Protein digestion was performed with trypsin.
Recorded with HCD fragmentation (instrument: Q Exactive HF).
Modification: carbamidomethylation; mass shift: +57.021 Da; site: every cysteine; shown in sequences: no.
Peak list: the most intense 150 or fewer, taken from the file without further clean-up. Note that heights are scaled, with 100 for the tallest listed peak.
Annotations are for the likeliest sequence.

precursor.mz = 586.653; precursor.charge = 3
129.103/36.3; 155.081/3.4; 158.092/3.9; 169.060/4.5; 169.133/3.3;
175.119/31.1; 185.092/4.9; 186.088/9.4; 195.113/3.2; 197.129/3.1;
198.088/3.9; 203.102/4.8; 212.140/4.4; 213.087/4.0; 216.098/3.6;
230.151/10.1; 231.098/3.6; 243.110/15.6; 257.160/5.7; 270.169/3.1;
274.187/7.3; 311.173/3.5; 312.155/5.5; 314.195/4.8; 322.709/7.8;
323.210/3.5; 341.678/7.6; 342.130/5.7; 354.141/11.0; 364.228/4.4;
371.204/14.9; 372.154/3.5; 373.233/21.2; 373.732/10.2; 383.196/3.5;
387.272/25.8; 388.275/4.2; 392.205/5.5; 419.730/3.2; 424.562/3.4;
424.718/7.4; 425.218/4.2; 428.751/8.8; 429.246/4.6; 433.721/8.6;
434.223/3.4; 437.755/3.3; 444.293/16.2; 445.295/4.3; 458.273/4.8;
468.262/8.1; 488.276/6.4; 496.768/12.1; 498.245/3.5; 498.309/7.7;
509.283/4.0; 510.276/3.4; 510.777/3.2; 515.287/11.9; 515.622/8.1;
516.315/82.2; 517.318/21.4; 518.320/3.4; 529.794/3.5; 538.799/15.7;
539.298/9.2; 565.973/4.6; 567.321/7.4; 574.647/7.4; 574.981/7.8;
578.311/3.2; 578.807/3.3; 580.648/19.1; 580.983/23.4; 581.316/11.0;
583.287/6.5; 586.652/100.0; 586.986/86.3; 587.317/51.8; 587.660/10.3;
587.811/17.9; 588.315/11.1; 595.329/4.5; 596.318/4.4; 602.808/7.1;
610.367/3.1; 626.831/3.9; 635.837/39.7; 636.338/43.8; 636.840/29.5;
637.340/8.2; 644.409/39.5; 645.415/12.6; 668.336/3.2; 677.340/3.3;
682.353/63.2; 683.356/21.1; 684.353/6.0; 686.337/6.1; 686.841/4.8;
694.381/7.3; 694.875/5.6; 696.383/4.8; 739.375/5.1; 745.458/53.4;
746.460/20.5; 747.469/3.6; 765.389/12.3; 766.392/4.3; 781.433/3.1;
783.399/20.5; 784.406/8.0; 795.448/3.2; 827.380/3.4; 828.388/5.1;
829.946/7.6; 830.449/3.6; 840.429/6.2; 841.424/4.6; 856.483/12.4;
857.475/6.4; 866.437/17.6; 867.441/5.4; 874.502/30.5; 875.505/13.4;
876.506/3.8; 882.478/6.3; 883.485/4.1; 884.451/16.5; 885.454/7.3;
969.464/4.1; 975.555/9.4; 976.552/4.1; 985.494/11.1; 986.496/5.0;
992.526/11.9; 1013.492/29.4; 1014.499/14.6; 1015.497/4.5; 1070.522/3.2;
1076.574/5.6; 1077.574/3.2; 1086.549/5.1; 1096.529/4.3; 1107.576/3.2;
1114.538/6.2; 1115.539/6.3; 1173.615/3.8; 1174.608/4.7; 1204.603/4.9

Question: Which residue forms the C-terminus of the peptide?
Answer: R, that is, arginine.

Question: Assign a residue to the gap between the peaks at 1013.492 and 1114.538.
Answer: The interval measures 101.046 and matches threonine (T), residue mass 101.048.

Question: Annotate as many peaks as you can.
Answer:
m/z 158.092: y1-NH3
m/z 169.133: internal-PV-CO
m/z 175.119: y1
m/z 185.092: internal-TT-H2O
m/z 197.129: internal-PV
m/z 203.102: internal-TT
m/z 212.140: internal-TK-H2O
m/z 213.087: internal-TE-H2O
m/z 230.151: internal-TK
m/z 231.098: internal-TE
m/z 257.160: y2-NH3
m/z 274.187: y2
m/z 312.155: internal-PVD
m/z 314.195: y5-NH3^2
m/z 322.709: y5^2
m/z 323.210: y5^2+i
m/z 341.678: b6^2
m/z 364.228: y6-H2O^2
m/z 371.204: b3
m/z 373.233: y6^2
m/z 373.732: y6^2+i
m/z 383.196: b7-H2O^2
m/z 387.272: y3
m/z 388.275: y3+i
m/z 392.205: b7^2
m/z 428.751: y7-H2O^2
m/z 429.246: y7-NH3^2
m/z 433.721: b8-H2O^2
m/z 434.223: b8-H2O^2+i
m/z 437.755: y7^2
m/z 468.262: b4
m/z 488.276: y8^2
m/z 498.245: b9-H2O^2
m/z 498.309: y4-H2O
m/z 515.287: y13^3
m/z 515.622: y13^3+i
m/z 516.315: y4
m/z 517.318: y4+i
m/z 518.320: y4+2i
m/z 529.794: y9-H2O^2
m/z 538.799: y9^2
m/z 539.298: y9^2+i
m/z 567.321: b5
m/z 580.648: precursor-H2O^3
m/z 580.983: precursor-NH3^3
m/z 581.316: precursor-NH3^3+i
m/z 586.652: precursor^3
m/z 586.986: precursor^3+i
m/z 587.317: precursor^3+2i
m/z 596.318: y10^2
m/z 644.409: y5
m/z 645.415: y5+i
m/z 677.340: b12-H2O^2
m/z 682.353: b6
m/z 683.356: b6+i
m/z 686.337: b12^2
m/z 686.841: b12^2+i
m/z 694.381: y12^2
m/z 745.458: y6
m/z 746.460: y6+i
m/z 747.469: y6+2i
m/z 765.389: b7-H2O
m/z 766.392: b7-H2O+i
m/z 783.399: b7
m/z 784.406: b7+i
m/z 829.946: y14^2
m/z 830.449: y14^2+i
m/z 856.483: y7-H2O
m/z 857.475: y7-NH3
m/z 866.437: b8-H2O
m/z 867.441: b8-H2O+i
m/z 874.502: y7
m/z 875.505: y7+i
m/z 876.506: y7+2i
m/z 884.451: b8
m/z 885.454: b8+i
m/z 975.555: y8
m/z 976.552: y8+i
m/z 985.494: a9
m/z 986.496: a9+i
m/z 1013.492: b9
m/z 1014.499: b9+i
m/z 1015.497: b9+2i
m/z 1086.549: a10
m/z 1096.529: b10-H2O
m/z 1114.538: b10
m/z 1115.539: b10+i
m/z 1173.615: y10-H2O
m/z 1174.608: y10-NH3

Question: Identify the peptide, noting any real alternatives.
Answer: VDRPVDTTETKEIVR
Match probability: 99%
Probable co-eluting peptide: EGGQLPPGHSVHDGVLR (3+, m/z 585.64): b4 372.154, y4 444.293, y6 696.383, y7 795.448, y8 882.478